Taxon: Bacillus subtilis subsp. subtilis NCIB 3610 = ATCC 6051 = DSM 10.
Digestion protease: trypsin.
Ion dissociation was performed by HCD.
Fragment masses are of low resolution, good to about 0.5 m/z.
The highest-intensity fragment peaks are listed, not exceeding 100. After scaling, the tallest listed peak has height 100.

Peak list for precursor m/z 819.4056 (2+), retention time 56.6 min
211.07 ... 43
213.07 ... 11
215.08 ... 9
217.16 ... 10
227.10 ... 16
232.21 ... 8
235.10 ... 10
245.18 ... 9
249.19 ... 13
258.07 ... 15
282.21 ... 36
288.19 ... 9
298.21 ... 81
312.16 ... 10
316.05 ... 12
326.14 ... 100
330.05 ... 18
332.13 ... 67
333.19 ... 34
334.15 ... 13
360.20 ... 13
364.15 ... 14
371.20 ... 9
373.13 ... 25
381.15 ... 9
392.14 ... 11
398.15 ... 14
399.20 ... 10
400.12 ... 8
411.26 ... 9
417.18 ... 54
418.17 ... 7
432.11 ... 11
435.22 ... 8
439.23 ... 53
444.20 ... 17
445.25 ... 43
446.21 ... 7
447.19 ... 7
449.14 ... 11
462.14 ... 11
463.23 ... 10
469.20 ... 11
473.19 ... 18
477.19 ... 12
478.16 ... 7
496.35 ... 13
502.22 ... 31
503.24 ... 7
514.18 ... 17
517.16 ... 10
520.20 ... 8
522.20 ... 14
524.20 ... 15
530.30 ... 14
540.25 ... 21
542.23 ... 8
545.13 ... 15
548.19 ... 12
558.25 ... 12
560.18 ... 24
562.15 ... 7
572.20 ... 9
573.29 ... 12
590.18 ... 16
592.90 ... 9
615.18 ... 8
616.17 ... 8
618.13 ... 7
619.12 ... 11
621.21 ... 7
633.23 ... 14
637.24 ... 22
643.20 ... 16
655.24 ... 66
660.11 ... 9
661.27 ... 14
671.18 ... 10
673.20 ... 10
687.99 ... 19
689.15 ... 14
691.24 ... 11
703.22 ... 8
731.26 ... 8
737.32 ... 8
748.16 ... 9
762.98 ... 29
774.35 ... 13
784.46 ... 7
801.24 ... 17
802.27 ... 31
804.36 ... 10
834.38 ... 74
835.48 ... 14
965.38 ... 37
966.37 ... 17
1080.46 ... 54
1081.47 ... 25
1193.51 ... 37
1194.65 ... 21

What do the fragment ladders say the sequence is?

The precursor has m/z 819.4056 and charge 2+, which gives a neutral mass of 1636.797 Da.

y series, read from the C-terminus, beginning at water plus a proton (19.018):
y2 333.19: +314.17 = possibly K/Q + W (order not shown)
y3 462.14: +128.95 = E
y4 590.18: +128.04 = K/Q
y5 737.32: +147.14 = F
y6 834.38: +97.06 = P
y7 965.38: +131.00 = M
y8 1080.46: +115.08 = D
y9 1193.51: +113.05 = L/I
From the last y ion to the intact peptide (MH+): 444.29 = an unresolved gap

The b series is read from the N-terminus and starts from a proton (1.007):
b2 211.07: +210.06 = possibly L/I + P (order not shown)
b3 282.21: +71.14 = A
b4 445.25: +163.04 = Y
b5 558.25: +113.00 = L/I
b7 804.36: +246.11 = possibly D + M, or F + V, or M(+15.99) + V (order not shown)

The steps fix [210.06 Da]AYLDMPF(K/Q)E[314.17 Da], where a mass stands for residues that they leave open. Each L may be isoleucine.

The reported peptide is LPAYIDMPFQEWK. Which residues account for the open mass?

Gap 210.06 -> LP (210.137)
Gap 314.17 -> WK (314.174)
Its calculated mass is 1636.796 Da, and the precursor gives 1636.797.

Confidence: near certain, 99%
Interpreted peaks:
211.07	b2
282.21	b3
333.19	y2
417.18	a4
444.20	y3-H2O
445.25	b4
446.21	b4 13C
462.14	y3
530.30	a5
540.25	b5-H2O
558.25	b5
590.18	y4
737.32	y5
762.98	y12²⁺
804.36	b7
834.38	y6
835.48	y6 13C
965.38	y7
966.37	y7 13C
1080.46	y8
1081.47	y8 13C
1193.51	y9
1194.65	y9 13C